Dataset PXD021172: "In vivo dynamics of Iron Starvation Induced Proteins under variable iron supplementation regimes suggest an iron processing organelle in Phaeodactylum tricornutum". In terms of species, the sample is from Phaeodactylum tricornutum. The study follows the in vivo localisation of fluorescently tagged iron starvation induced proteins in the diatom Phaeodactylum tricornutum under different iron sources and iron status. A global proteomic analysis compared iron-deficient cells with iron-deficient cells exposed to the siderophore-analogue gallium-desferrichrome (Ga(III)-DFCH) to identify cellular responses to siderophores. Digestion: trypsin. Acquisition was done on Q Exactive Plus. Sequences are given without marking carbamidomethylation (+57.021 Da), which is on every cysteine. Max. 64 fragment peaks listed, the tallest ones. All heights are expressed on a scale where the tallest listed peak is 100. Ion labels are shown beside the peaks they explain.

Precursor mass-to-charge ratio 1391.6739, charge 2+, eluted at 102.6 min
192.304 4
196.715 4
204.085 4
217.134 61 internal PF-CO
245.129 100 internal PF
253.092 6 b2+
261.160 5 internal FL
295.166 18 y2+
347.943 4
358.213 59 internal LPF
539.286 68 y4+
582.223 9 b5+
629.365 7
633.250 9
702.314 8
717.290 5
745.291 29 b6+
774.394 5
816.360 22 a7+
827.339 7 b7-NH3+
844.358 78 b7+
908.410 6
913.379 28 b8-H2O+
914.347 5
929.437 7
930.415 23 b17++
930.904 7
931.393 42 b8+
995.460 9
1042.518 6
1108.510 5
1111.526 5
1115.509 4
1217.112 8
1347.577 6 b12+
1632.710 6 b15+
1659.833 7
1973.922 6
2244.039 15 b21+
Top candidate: HDSQNYVSPGFDGLDNLITGLPFLY (0.90)
Monoisotopic mass: 2781.3286 Da; Precursor mass error: +1.7 ppm; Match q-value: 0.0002; Protein: LHCF-type fucoxanthin chlorophyll a-c protein (A0A172E6V2); Location: 109-133; Taxon: Phaeodactylum tricornutum; Measured neutral mass: 2781.333 Da; Order taken from the database: H1-D2, S3-N5, P9-D12, G13-D15, N16-L17, I18-L21, P22-F23, L24-Y25